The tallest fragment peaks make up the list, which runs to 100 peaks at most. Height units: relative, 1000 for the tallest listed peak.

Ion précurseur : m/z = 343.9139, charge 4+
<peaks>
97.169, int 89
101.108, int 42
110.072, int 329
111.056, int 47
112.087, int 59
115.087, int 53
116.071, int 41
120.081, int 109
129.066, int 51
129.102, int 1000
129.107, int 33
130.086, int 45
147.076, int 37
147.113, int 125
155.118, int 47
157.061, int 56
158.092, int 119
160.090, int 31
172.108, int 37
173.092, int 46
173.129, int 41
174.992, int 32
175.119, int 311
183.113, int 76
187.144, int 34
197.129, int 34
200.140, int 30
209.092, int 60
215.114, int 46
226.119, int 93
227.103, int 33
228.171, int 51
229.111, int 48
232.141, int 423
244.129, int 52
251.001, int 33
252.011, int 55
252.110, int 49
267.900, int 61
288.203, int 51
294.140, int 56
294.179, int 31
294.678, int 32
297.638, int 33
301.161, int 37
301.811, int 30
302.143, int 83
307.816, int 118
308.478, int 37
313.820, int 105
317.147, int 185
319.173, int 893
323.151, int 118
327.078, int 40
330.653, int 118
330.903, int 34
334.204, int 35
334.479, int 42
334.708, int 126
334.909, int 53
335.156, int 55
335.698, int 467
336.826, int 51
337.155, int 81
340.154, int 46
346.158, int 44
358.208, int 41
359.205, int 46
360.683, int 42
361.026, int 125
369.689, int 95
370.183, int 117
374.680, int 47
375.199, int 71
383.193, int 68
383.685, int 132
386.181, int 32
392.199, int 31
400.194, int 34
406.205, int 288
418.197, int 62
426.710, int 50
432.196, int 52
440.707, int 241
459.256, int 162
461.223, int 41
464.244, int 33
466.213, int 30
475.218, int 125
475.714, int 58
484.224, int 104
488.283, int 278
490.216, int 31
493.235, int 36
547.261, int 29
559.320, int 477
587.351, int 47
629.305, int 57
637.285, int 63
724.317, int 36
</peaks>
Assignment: DKFTHHNSSSGR
Conf.: very strong, 98%
Other possibilities: -
Mods: none
Formula: C56H85N21O20
Matched intensity: 40%
Bond coverage: 8 of 11
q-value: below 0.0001
Protein match: Ciz1 zinc finger protein, isoform A (Ciz1, Q9VT61)
Location: 77-88
Organism: Drosophila melanogaster
Precursor neutral mass: 1371.626 Da
Ion assignments: 101.108 [immonium K], 110.072 [immonium H], 112.087 [immonium R-NH3], 120.081 [immonium F], 158.092 [y1-NH3], 160.090 [y3++], 175.119 [y1], 215.114 [y2-NH3], 226.119 [b2-H2O], 227.103 [b2-NH3], 232.141 [y2], 244.129 [b2], 294.140 [b7+++], 301.161 [y3-H2O], 302.143 [y3-NH3], 319.173 [y3], 323.151 [b8+++], 374.680 [b6-H2O++], 383.685 [b6++], 386.181 [int FTH], 406.205 [y4], 432.196 [b7-NH3++], 440.707 [b7++], 475.218 [b4-NH3], 475.714 [b8-NH3++], 484.224 [b8++], 490.216 [int THHN], 493.235 [y5], 629.305 [b5]

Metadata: Sample from Drosophila melanogaster. The sample: strain: S2R+; material: cells; genotype: control knockdown (lacZ dsRNA). Peptides were generated by digestion with trypsin. Precursors were fragmented using HCD; instrument: Q Exactive Plus.